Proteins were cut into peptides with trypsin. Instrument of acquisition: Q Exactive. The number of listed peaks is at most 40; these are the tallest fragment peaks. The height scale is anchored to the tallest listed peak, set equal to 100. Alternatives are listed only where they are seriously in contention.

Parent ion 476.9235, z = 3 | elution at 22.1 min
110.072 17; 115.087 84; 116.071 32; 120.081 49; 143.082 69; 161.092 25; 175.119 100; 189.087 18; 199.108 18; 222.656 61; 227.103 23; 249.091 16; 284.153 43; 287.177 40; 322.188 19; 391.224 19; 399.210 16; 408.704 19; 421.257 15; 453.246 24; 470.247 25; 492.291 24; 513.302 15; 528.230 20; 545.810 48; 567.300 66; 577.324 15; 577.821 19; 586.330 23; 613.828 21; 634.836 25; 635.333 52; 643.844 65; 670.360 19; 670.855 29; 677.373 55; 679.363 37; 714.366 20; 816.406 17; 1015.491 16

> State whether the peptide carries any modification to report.
No.

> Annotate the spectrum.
{"y1": 175.119, "y3++": 222.656, "y4++": 287.177, "y9++": 586.330, "y9+++": 391.224, "y10++": 643.844, "y11++": 679.363, "y11+++": 453.246, "b2": 143.082, "y5-H2O": 670.360, "y8-NH3++": 513.302, "y9-H2O++": 577.324, "y9-NH3++": 577.821, "y10-H2O++": 634.836, "y10-NH3++": 635.333, "y11-NH3++": 670.855, "a2": 115.087}

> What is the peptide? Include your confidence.
#1 AADEVVRDEIRR - 0.99